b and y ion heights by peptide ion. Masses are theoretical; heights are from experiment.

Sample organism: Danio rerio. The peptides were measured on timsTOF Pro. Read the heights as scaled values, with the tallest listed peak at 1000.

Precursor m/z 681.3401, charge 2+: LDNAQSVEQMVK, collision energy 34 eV
229.118:506 <b2>, 246.181:111 <y2>, 343.161:741 <b3>, 377.222:1000 <y3>, 414.198:593 <b4>, 505.280:629 <y4>, 542.257:568 <b5>, 629.289:111 <b6>, 634.323:432 <y5>, 733.391:519 <y6>,
820.423:309 <y7>, 948.482:136 <y8>, 1019.519:309 <y9>, 1133.562:395 <y10>, 1248.589:111 <y11>

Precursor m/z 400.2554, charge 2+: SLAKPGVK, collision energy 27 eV
201.123:76 <b2>, 246.181:71 <y2>, 272.160:64 <b3>, 303.203:107 <y3>, 400.255:1000 <y4>, 497.308:87 <b5>, 528.350:150 <y5>, 554.330:21 <b6>, 599.388:385 <y6>, 653.398:40 <b7>,
712.472:53 <y7>

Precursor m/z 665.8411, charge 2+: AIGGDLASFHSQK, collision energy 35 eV
414.198:359 <b5>, 499.262:513 <y4>, 646.331:564 <y5>, 804.400:231 <y7>, 1146.554:1000 <y11>

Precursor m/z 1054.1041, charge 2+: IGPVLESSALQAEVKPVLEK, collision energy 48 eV
276.155:921 <y2>, 367.234:863 <b4>, 585.361:373 <y5>, 696.393:451 <b7>, 713.456:1000 <y6>, 854.462:510 <b9>, 1012.604:177 <y9>

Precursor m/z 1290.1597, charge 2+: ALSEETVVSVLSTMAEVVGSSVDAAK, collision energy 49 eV
218.150:296 <y2>, 289.187:282 <y3>, 401.203:901 <b4>, 404.214:1000 <y4>, 503.282:169 <y5>, 530.246:648 <b5>, 590.314:578 <y6>, 631.293:535 <b6>, 677.346:578 <y7>, 730.362:141 <b7>,
734.368:535 <y8>, 829.430:774 <b8>, 833.436:605 <y9>, 916.462:563 <b9>, 932.505:380 <y10>, 1015.531:127 <b10>, 1128.615:310 <b11>, 1263.625:662 <y13>

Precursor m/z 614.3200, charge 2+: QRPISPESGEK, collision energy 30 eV
276.155:524 <y2>, 285.167:252 <b2>, 333.177:259 <y3>, 382.220:539 <b3>, 420.209:1000 <y4>, 495.304:329 <b4>, 582.336:867 <b5>, 646.304:518 <y6>, 679.389:140 <b6>, 733.336:189 <y7>,
808.431:266 <b7>, 846.420:77 <y8>, 895.463:196 <b8>, 943.473:350 <y9>, 952.485:168 <b9>, 1081.527:98 <b10>, 1099.574:147 <y10>